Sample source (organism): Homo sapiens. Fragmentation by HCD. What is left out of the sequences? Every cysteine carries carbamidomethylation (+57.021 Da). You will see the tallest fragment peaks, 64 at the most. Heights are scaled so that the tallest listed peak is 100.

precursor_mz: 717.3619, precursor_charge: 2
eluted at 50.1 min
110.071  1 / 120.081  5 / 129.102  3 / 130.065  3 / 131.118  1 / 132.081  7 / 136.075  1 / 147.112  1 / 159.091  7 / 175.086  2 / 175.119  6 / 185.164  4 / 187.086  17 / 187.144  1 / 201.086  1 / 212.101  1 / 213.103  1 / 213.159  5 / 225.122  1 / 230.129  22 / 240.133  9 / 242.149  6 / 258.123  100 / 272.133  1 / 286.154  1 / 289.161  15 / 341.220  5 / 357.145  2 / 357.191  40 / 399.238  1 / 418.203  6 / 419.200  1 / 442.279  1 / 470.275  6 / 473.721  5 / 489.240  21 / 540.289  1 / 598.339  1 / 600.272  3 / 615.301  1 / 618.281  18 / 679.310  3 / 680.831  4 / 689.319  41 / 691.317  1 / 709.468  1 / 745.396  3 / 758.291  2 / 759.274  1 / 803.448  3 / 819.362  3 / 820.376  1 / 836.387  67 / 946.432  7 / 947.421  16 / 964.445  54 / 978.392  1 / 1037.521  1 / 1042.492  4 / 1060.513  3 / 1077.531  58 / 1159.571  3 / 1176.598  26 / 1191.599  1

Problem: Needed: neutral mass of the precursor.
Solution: Applying (m/z − 1.00728) × 2 yields 1432.709 Da.

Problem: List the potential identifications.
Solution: AWVLQFAEAENR
Assignment confidence: 99%
Other contenders: none close

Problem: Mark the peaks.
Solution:
ion	m/z
imm F	120.08
imm W	159.09
y_1	175.12
int VL-CO	185.16
int AE	201.09
int VL	213.16
a_2	230.13
int LQ	242.15
b_2	258.12
y_2-NH3	272.13
int WV	286.15
y_2	289.16
int VLQ	341.22
b_3	357.19
int WVL	399.24
y_3	418.20
a_4	442.28
b_4	470.28
y_8-H2O(2+)	473.72
y_4	489.24
b_5	598.34
y_5-H2O	600.27
y_5	618.28
y_6	689.32
b_6	745.40
y_7-NH3	819.36
y_7	836.39
y_8-H2O	946.43
y_8-NH3	947.42
y_8	964.45
y_9	1077.53
y_10-NH3	1159.57
y_10	1176.60

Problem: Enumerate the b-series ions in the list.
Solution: b2, b3, b4, b5 and b6.

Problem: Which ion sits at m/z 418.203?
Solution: That's y_3 at m/z 418.203, in other words the last 3 residues (ENR), charge 1+.